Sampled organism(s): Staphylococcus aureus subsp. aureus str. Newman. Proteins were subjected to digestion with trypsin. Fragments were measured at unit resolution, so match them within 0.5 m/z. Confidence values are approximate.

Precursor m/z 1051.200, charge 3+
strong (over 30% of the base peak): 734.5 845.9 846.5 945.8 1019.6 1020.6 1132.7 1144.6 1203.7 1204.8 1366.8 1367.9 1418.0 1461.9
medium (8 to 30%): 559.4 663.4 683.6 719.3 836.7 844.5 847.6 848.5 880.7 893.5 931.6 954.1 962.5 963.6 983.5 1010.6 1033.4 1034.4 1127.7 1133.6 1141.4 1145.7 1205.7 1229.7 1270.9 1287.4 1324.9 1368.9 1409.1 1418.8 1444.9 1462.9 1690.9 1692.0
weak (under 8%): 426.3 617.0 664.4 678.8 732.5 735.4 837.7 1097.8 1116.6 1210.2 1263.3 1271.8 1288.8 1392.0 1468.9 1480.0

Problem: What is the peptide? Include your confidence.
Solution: GFIPVNDKFETNVPNIYAIGDIATSHYR
Match confidence: confident, 99%

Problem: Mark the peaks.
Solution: y5 = 663.4, y6 = 734.5, y7 = 847.6, y8 = 962.5, y9 = 1019.6, y10 = 1132.7, y11 = 1203.7, y12 = 1366.8, y13 = 1480.0, y15 = 1690.9, y15++ = 845.9, y20++ = 1141.4, y25++ = 1418.0, y25+++ = 945.8, y26+++ = 983.5, b13 = 1461.9, b16++ = 893.5, b18++ = 1010.6, y5 isotope = 664.4, y6 isotope = 735.4, y7 isotope = 848.5, y8 isotope = 963.6, y9 isotope = 1020.6, y10 isotope = 1133.6, y12 isotope = 1367.9, y15 isotope = 1692.0

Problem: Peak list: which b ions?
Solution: b13, b16 and b18.

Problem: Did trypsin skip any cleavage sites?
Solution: The peptide has 1, after K8.